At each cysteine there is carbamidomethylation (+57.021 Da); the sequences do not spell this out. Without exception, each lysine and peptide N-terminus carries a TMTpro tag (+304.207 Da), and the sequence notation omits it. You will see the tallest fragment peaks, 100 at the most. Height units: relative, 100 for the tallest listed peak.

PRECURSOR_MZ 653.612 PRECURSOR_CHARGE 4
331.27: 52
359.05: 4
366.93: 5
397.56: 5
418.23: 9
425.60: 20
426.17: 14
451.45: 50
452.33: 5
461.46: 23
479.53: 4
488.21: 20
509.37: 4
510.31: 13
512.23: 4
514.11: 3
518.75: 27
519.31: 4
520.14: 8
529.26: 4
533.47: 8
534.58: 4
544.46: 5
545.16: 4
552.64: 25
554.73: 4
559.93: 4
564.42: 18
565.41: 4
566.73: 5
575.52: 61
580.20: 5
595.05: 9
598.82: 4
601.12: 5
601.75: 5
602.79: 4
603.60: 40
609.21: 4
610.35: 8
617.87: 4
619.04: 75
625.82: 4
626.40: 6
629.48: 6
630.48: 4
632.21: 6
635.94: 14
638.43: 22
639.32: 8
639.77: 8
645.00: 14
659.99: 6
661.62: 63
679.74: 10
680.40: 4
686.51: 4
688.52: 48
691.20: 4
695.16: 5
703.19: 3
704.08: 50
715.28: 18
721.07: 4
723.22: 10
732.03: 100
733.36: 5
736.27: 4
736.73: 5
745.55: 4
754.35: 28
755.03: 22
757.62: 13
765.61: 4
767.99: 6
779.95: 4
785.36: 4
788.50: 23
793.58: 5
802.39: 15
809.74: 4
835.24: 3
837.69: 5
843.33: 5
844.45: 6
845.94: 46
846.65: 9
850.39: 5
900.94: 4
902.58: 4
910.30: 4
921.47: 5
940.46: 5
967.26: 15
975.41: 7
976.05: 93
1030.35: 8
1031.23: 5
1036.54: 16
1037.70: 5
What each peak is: y(1) +K at 451.45, y(2) +L at 564.42, y(3) +P at 661.62, y(3)++ at 331.27, y(5) +NA at 846.65, y(8)++ +TEE at 603.60, y(10)++ +GI at 688.52, y(11)++ +S at 732.03, y(12)++ +L at 788.50, y(13)++ +D at 845.94, b(1) +I at 418.23, b(4) +FNN at 793.58, b(7) +GAD at 1036.54, b(8)++ +L at 575.52, b(9)++ +S at 619.04, b(11)++ +GI at 704.08, b(12)++ +T at 754.35, b(16)++ at 976.05, b(10)-H2O++ at 638.43, y(16)++ or b(16)-H2O++ at 967.26, y(1) M+1 at 452.33, b(7) M+1 at 1037.70
Candidate: IFNNGADLSGITEENAPLK (prob. 99%)
Molecular formula: C103[13C]14H189N25[15N]4O37 | Backbone bonds with an ion: 12 of 18 | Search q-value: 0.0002 | Observed mass: 2610.419 Da | Residues whose order the peaks leave open: F2-N4, G5-A6, G10-I11, N15-A16

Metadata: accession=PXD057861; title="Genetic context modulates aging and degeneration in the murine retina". Organism(s): Mus musculus. Experimental condition: material: retina; mixed conditions: nine mouse strains at 4, 12 and 18 months, both sexes, plus pooled carrier channel. Protein cleavage by trypsin. Acquisition details: instrument Orbitrap Eclipse, fragmentation CID. MS2 resolution: low (0.5 m/z tolerance).